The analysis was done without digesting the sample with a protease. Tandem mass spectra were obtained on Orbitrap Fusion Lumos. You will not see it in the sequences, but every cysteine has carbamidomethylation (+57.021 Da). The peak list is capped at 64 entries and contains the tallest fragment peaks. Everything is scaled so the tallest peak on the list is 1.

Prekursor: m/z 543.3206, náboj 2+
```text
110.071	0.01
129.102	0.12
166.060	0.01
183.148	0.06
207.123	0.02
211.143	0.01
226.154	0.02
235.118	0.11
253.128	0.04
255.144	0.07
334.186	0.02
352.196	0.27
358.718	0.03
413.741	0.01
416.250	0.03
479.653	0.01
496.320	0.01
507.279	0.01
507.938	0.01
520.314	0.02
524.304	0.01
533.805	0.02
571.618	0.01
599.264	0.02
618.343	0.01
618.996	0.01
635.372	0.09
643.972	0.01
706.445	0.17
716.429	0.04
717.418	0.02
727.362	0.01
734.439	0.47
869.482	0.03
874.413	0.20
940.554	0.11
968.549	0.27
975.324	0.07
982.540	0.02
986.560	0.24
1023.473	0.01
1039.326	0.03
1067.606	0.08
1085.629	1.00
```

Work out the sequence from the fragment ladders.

The 2+ precursor ion, m/z 543.3206, has neutral mass 1084.627 Da.

y ladder as read from the C-terminus, with water plus a proton (19.018) as the base:
y2 255.144: +236.126 = a gap consistent with H + V
y3 352.196: +97.052 = P
y? 716.429: +364.233 = a gap of unknown composition
From the final y ion to the whole peptide (MH+): 369.20 = a gap of unknown composition

Series: b; read from: N-terminus; start: a proton (1.007):
b? 507.279: +506.272 = a gap of unknown composition
b? 635.372: +128.093 = K
b? 734.439: +99.067 = V
b? 968.549: +234.110 = a gap consistent with A + Y, or F + S, or H + P
Spacing between the final b ion and MH+ minus water: 99.07 = V

Between the cleavages of b 507.279 and y 716.429, by the precursor mass: 137.07 = H
Between the cleavages of b 968.549 and y 255.144, by the precursor mass: 137.05 = H

Result: [369.20]HKVPHV, incomplete where a mass is shown.

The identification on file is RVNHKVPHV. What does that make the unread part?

The gap of 369.20 is RVN, calculated 369.212.
Its calculated mass is 1084.625 Da, and the precursor gives 1084.627.

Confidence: 99%
Peak annotations: {"110.071": "immonium H", "255.144": "y2", "334.186": "y3-H2O", "352.196": "y3", "358.718": "y6++", "416.250": "b7++", "507.279": "b4", "618.343": "b5-NH3", "635.372": "b5", "706.445": "a6", "716.429": "y6", "717.418": "b6-NH3", "734.439": "b6", "940.554": "a8", "968.549": "b8", "1085.629": "precursor"}